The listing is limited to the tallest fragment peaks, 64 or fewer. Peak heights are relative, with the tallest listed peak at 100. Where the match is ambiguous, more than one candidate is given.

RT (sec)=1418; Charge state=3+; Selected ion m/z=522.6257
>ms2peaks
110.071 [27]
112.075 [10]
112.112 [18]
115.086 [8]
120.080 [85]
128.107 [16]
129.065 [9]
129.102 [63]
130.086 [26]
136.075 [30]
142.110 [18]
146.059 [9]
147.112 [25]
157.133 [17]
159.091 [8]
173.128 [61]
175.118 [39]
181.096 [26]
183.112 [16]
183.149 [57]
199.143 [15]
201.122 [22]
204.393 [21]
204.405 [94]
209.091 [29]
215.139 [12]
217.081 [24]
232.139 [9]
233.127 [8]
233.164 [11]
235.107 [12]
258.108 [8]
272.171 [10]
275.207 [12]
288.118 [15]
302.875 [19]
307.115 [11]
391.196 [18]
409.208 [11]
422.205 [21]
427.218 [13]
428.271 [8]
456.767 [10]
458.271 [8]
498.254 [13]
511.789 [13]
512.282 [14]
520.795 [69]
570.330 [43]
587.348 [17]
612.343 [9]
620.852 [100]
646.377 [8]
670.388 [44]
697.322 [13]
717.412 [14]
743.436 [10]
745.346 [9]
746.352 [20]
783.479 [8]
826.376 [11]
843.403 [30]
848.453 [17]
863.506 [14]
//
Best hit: EPVTVQEILQ[Deamidated]RPR (75%); or EPVTVQ[Deamidated]EILQRPR (10%)
The peaks do not settle the modification site.
Organism: Mus musculus; Measured neutral mass: 1564.855 Da
What each peak is for the first candidate:
m/z 175.118: y1
m/z 209.091: b2-18
m/z 272.171: y2
m/z 409.208: b4-18
m/z 427.218: b4
m/z 428.271: y3
m/z 456.767: y7(2+)
m/z 511.789: y8-18(2+)
m/z 512.282: y8-17(2+)
m/z 520.795: y8(2+)
m/z 570.330: y9(2+)
m/z 612.343: y10-17(2+)
m/z 620.852: y10(2+)
m/z 783.479: y6

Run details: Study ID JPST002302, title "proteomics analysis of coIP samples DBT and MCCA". The specimen is from Mus musculus. Conditions of this sample: genotype: wild type; treatment: anti-MCCA antibody pull-down. The protease here was trypsin. Fragmentation by HCD; spectra measured on Q Exactive.